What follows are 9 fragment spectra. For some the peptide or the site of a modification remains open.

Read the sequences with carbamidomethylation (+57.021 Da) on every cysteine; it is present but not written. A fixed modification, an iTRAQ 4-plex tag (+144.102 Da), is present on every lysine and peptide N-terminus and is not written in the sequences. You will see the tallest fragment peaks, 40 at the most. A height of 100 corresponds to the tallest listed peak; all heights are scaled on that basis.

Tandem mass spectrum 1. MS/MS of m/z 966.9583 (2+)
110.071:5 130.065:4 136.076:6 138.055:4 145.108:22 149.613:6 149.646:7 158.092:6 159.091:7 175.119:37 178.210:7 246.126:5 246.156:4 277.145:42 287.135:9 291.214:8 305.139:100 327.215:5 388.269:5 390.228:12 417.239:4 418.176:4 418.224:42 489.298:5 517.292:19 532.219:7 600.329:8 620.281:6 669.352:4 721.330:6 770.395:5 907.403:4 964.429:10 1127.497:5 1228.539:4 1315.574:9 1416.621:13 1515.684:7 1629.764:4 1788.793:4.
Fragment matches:
mz,ion
136.076,imm Y
145.108,whole tag
158.092,y1-17
159.091,imm W
175.119,y1
277.145,a1
287.135,y2-17
305.139,b1
390.228,a2
418.176,y3-17
418.224,b2
489.298,a3
517.292,b3
532.219,y4-17
600.329,b4-18
620.281,y5
721.330,y6
907.403,y7
964.429,y8
1127.497,y9
1228.539,y10
1315.574,y11
1416.621,y12
1515.684,y13
1629.764,b13
Likeliest peptide: CIVTSTYGWTANMER
Est. probability: 0.99
Could also be: none found
Theoretical neutral mass: 1931.8992 Da | Intensity explained: 84% | Residues whose order the peaks leave open: A11-M13

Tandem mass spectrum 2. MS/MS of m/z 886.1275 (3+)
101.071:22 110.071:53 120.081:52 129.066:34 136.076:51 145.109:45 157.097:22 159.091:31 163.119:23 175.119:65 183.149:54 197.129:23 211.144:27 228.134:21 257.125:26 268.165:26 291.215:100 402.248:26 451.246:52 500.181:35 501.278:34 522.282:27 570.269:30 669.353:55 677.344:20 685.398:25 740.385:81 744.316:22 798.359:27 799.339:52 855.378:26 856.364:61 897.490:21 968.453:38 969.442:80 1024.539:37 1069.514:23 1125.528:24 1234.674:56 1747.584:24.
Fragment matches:
mz,ion
101.071,imm Q
120.081,imm F
129.066,internal GA
136.076,imm Y
145.109,whole tag
157.097,internal VG
183.149,internal PL-28
197.129,internal VP
211.144,internal PL
228.134,internal QV
257.125,internal GAQ
268.165,internal PLG
291.215,y1
451.246,y2
522.282,y3
570.269,b3
669.353,y4
740.385,y5
798.359,b6
855.378,b7
968.453,b8
1024.539,y9
1234.674,y11
Likeliest peptide: N[Deamidated]FYGGNGIVGAQVPLGAGVAFACK
Est. probability: 0.65
Could also be: NFYGGN[Deamidated]GIVGAQVPLGAGVAFACK (confidence 0.20)

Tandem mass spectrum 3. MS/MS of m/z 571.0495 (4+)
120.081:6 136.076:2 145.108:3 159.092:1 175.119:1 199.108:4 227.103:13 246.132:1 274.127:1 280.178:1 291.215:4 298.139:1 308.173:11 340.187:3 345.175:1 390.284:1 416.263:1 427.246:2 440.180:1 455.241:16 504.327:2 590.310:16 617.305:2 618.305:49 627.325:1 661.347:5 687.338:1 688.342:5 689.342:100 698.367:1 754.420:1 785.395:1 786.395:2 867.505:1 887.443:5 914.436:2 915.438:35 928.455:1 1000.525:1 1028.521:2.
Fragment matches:
mz,ion
120.081,imm F
145.108,whole tag
291.215,y1
390.284,y2
504.327,y3
627.325,b4
698.367,b5
785.395,b6
Likeliest peptide: SFTFASPTQVFFDSANVK
Est. probability: 0.90
Could also be: none found
Theoretical neutral mass: 2280.1670 Da | Intensity explained: 6% | Residues whose order the peaks leave open: S1-F4, P7-A15

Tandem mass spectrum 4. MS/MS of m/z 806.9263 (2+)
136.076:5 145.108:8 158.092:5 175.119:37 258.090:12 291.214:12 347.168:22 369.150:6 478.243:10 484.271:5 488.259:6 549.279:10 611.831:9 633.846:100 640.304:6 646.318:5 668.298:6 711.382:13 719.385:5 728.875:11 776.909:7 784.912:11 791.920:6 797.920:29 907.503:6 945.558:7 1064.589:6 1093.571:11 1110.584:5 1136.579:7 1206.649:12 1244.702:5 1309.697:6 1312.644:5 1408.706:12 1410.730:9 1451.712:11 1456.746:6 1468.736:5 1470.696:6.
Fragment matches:
mz,ion
145.108,whole tag
158.092,y1-17
175.119,y1
347.168,b2
633.846,y12^2
640.304,a5
668.298,b5
797.920,prec-18^2
945.558,y9
1136.579,y11-17
1206.649,b11
Likeliest peptide: SDIGEVILVGGMTR with a sodium ion in place of a proton (+21.982 Da) (unlocalised)
Est. probability: 0.35
Could also be: none found

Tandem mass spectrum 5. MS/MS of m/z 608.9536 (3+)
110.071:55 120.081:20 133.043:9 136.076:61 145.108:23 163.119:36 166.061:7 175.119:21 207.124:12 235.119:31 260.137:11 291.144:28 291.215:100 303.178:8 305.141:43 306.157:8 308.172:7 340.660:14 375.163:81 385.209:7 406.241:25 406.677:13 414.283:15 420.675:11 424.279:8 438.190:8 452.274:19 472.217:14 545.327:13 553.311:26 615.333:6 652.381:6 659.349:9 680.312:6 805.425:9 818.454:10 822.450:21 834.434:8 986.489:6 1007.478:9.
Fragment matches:
mz,ion
110.071,imm H
120.081,imm F
133.043,imm C(cam)
136.076,imm Y
145.108,whole tag
207.124,internal PH-28
235.119,internal PH
260.137,b1
291.215,y1
305.141,b4^2
306.157,internal PHA
340.660,b5^2
375.163,b2
406.241,y2
420.675,b6^2
472.217,b3
553.311,y3
652.381,y4
680.312,b5
805.425,y6-17
822.450,y6
Likeliest peptide: DDPHACYST[Dehydrated]VFDK
Est. probability: 0.50
Could also be: DDPHACYS[Dehydrated]TVFDK (confidence 0.40)

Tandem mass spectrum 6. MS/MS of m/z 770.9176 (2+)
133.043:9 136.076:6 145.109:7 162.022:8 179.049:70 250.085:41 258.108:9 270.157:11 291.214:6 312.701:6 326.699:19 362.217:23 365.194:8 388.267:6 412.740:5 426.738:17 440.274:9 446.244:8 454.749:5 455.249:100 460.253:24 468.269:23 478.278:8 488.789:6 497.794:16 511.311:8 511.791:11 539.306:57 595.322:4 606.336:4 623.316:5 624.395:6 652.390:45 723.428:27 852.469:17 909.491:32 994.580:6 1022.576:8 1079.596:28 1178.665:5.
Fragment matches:
mz,ion
133.043,imm C(cam)
145.109,whole tag
179.049,y1
250.085,y2
258.108,internal AEG
426.738,b7^2
440.274,a3
446.244,b8-18^2
455.249,b8^2
468.269,b3
511.311,a4
511.791,b9^2
539.306,b4
624.395,a5
652.390,b5
723.428,b6
852.469,b7
909.491,b8
994.580,a9
1022.576,b9
1079.596,b10
1178.665,b11
Likeliest peptide: VSHALAEGLGVIAC
Est. probability: 0.99
Could also be: none found
Theoretical neutral mass: 1539.8201 Da | Intensity explained: 76% | Residues whose order the peaks leave open: V1-H3

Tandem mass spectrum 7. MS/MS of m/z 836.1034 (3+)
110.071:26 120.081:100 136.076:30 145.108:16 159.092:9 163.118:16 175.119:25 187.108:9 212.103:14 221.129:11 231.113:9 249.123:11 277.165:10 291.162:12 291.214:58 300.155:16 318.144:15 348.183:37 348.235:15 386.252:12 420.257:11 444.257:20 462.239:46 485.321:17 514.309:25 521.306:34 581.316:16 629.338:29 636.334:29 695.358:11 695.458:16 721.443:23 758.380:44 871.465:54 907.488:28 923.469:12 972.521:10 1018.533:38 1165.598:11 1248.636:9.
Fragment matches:
mz,ion
120.081,imm F
145.108,whole tag
187.108,internal SV
221.129,internal FT-28
231.113,internal FT-18
249.123,internal FT
291.214,y1
386.252,b3
420.257,y2
514.309,b4
521.306,y3
629.338,b5
636.334,y4
758.380,b6
871.465,b7
907.488,y7
1018.533,b8
1165.598,b9
1248.636,b10-18
Likeliest peptide: AGLQN[Deamidated]ELFFTFSVASIDTEK
Est. probability: 0.99
Could also be: none found
Theoretical neutral mass: 2505.2883 Da | Intensity explained: 58% | Residues whose order the peaks leave open: A1-L3, T10-V13, A14-I16

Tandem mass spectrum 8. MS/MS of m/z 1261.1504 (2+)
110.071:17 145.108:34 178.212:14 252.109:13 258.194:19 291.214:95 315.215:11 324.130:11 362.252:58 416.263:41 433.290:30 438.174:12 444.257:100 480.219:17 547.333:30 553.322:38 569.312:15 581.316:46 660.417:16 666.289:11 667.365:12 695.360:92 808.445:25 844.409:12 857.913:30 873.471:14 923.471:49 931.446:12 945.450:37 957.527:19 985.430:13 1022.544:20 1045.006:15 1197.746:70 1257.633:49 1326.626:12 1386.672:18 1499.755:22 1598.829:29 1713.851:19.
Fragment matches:
mz,ion
110.071,imm H
145.108,whole tag
252.109,internal HN
258.194,b1
291.214,y1
315.215,b2
324.130,internal GEH
362.252,y2
416.263,a3
433.290,y3
438.174,internal GEHN
444.257,b3
480.219,internal HNID
547.333,y4
553.322,a4
581.316,b4
660.417,y5
667.365,a5
695.360,b5
808.445,b6
857.913,b14^2
923.471,b7
931.446,b15^2
1022.544,b8
1045.006,b17^2
1257.633,y10
1386.672,y11
1499.755,y12
1598.829,y13
1713.851,y14
Likeliest peptide: LGEHNIDVLEGNEQFINAAK and a sodium ion in place of a proton (+21.982 Da), position not fixed by the fragments
Est. probability: 0.90
Could also be: none found

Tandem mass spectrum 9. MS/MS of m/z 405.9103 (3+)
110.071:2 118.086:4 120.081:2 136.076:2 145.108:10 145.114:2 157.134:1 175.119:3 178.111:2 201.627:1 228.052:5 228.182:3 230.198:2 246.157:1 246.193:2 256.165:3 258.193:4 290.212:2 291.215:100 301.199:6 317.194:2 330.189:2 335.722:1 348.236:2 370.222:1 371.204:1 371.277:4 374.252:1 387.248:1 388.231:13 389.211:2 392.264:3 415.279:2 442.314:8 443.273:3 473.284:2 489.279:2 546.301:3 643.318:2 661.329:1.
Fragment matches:
mz,ion
145.108,whole tag
230.198,a1
258.193,b1
291.215,y1
371.277,b2
374.252,y2-18
392.264,y2
442.314,b3
489.279,y3
546.301,y4
643.318,y5-18
661.329,y5
Likeliest peptide: IIALDGD[Dehydrated]TK
Est. probability: 0.75
Could also be: IIALDGDT[Dehydrated]K (confidence 0.10); IIALD[Dehydrated]GDTK (confidence 0.05)

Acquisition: In terms of species, the sample is from Mus musculus. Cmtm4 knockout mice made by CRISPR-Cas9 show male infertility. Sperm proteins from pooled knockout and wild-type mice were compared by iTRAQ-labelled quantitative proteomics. Experimental condition: material: sperm; itraq mix: Cmtm4 knockout and wild type. Protease for the digest: trypsin. MS used: Q Exactive.